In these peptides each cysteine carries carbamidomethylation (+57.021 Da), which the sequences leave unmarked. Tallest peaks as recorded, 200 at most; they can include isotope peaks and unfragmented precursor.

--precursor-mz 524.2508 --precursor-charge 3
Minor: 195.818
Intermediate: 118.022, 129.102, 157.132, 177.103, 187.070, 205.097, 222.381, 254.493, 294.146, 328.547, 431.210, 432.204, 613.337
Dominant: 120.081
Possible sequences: {"FGFGEGEGLFVHM(ox)K": "low, 60%"}
Fragment ions: 294.15: y2 | 431.21: y3 | 205.10: b2 | 129.10: y1-H2O | 177.10: a2 | 187.07: internal GE | 120.08: immonium F

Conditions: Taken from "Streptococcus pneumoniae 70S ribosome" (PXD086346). Source organism: Streptococcus pneumoniae TIGR4. Sample details: strain: TIGR4; material: purified 70S ribosome; extract: in-gel trypsin digest, three gel slices. Digested with trypsin. The data come from Q Exactive HF.